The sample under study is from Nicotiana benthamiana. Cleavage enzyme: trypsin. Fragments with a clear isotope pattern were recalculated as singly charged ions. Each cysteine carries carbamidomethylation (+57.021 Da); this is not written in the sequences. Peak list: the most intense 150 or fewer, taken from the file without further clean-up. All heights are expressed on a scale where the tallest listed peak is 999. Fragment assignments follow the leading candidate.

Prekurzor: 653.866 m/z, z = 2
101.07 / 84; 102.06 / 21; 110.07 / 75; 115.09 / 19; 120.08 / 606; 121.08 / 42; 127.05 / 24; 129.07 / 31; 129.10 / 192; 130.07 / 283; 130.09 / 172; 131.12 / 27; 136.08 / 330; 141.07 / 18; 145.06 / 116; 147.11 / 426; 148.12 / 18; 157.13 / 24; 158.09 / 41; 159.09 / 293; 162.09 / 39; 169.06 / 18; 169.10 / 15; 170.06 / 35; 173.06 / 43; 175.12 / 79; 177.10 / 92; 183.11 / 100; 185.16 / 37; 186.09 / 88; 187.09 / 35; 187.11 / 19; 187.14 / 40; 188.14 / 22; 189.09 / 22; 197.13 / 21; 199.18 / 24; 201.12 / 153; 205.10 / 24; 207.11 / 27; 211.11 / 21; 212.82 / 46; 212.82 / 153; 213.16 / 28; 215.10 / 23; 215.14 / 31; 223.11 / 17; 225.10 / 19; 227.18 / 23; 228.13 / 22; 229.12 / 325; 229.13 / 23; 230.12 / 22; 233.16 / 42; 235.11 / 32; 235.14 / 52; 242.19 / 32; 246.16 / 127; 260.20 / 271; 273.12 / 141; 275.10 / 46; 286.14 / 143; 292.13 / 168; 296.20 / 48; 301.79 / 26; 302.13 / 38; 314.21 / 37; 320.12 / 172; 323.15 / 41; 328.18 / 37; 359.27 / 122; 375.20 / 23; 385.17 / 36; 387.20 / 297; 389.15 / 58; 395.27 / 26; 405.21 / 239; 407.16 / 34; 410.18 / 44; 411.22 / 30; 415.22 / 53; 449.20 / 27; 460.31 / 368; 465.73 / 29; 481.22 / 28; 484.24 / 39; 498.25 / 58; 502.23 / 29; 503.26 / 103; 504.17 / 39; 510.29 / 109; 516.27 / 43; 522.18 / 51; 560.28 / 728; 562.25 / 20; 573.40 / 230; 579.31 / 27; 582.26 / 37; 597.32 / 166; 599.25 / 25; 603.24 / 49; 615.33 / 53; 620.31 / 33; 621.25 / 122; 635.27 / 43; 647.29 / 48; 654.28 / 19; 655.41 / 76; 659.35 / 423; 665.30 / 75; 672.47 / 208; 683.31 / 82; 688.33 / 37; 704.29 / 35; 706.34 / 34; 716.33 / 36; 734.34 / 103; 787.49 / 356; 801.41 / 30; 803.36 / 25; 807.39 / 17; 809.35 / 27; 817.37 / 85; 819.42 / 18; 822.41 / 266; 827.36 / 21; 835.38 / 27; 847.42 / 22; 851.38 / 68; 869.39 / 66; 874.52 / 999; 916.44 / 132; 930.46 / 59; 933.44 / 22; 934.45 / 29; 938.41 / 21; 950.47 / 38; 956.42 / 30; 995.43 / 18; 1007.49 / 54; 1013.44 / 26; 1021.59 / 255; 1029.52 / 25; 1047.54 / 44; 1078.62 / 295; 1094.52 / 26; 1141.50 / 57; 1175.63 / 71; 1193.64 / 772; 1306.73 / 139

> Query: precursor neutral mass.
With 1.00728 as the proton mass, (m/z − 1.00728) × 2 = 1305.717 Da.

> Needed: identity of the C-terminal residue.
It is lysine (K).

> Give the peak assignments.
* 147.11 = y1
* 260.20 = y2
* 359.27 = y3
* 460.31 = y4
* 573.40 = y5
* 672.47 = y6
* 787.49 = y7
* 874.52 = y8
* 1021.59 = y9
* 1078.62 = y10
* 1193.64 = y11
* 597.32 = y11 2+
* 229.12 = b2
* 286.14 = b3
* 635.27 = b6
* 734.34 = b7
* 847.42 = b8
* 1047.54 = b10
* 129.10 = y1-H2O
* 130.09 = y1-NH3
* 242.19 = y2-H2O
* 1175.63 = y11-H2O
* 211.11 = b2-H2O
* 502.23 = b5-H2O
* 716.33 = b7-H2O
* 930.46 = b9-H2O
* 1029.52 = b10-H2O
* 201.12 = a2
* 706.34 = a7
* 819.42 = a8
* 1306.73 = parent
* 145.06 = N[+0.9840]G-CO internal
* 173.06 = N[+0.9840]G internal
* 177.10 = GF-CO internal
* 185.16 = VI-CO internal
* 187.11 = DV-CO internal
* 187.14 = IT-CO internal
* 197.13 = IT-H2O internal
* 205.10 = GF internal
* 207.11 = FS-CO internal
* 213.16 = VI internal
* 215.10 = DV internal
* 215.14 = IT internal
* 235.11 = FS internal
* 292.13 = GFS internal
* 296.20 = VIT-H2O internal
* 302.13 = SDV internal
* 314.21 = VIT internal
* 320.12 = N[+0.9840]GF internal
* 328.18 = DVI internal
* 407.16 = N[+0.9840]GFS internal
* 415.22 = SDVI internal
* 449.20 = FSDV internal
* 120.08 = imm F
* 121.08 = imm F 13C
* 148.12 = y1 13C
* 230.12 = b2 13C

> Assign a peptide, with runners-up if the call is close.
LN[+0.9840]GFSDVITVIK
Confidence: 99%
Other contenders: none

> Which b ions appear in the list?
b2, b3, b6, b7, b8 and b10.

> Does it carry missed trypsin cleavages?
None present.